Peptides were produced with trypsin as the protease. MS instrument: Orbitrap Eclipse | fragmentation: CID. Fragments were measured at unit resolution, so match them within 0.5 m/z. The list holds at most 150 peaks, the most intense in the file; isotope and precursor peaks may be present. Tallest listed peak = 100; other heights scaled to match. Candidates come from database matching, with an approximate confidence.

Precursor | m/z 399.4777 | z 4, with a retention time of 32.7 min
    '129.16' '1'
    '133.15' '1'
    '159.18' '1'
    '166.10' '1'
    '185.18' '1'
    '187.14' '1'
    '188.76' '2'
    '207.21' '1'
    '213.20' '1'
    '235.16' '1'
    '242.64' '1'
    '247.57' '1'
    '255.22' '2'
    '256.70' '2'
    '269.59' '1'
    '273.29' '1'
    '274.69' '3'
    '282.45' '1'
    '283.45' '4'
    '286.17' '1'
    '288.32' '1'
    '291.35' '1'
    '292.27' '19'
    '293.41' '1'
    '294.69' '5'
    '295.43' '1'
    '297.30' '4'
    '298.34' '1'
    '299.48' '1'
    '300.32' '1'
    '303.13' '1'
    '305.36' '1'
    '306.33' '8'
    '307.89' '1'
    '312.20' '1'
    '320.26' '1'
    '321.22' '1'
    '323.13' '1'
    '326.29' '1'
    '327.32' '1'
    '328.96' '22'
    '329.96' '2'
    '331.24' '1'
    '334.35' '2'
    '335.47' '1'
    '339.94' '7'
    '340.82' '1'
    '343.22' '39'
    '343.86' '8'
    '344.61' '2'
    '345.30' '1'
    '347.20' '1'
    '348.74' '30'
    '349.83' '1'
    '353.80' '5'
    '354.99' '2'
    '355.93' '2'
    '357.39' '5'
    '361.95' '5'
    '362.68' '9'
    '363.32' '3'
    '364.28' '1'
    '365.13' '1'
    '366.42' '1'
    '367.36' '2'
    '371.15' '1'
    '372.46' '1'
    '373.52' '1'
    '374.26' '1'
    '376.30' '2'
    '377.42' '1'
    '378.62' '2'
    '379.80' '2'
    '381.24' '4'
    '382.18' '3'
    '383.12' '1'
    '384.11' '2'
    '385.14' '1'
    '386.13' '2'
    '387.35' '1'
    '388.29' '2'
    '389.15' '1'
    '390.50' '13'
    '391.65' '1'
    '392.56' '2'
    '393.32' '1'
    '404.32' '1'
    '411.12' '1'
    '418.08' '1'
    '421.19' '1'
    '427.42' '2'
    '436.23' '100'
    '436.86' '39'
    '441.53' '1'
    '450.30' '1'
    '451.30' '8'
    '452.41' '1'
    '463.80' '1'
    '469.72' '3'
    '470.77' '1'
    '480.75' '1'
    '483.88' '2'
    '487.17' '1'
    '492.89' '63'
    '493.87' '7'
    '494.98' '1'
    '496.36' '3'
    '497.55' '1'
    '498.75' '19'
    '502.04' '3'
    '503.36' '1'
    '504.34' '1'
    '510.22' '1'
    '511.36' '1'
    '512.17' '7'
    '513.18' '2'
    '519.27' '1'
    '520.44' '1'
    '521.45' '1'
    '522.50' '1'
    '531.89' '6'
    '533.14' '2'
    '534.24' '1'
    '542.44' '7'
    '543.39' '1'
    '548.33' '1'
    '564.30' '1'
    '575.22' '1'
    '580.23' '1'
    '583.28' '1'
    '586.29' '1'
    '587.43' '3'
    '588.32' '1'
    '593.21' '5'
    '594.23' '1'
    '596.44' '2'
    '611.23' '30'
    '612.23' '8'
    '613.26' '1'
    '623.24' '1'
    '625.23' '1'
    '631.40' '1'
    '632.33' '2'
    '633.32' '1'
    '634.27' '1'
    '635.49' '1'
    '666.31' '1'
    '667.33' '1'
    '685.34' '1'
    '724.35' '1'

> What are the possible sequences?
TSHGEVISVPHK(+304.21)
Match confidence: 99%

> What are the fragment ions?
451.30  y1
343.22  y3^2+
436.23  y5^2+
492.89  y6^2+
328.96  y6^3+
542.44  y7^2+
498.75  y11^3+
512.17  b5
611.23  b6
306.33  b6^2+
362.68  b7^2+
452.41  y1 iso1
513.18  b5 iso1
612.23  b6 iso1

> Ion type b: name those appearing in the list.
b5, b6 and b7.

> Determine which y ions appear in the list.
y1, y3, y5, y6, y7 and y11.

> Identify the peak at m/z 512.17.
mz=512.17; ion=b5; description=the first 5 residues (TSHGE), charge 1+

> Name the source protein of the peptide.
Metaxin-1 (MTX1, Q13505), residues 207 to 218.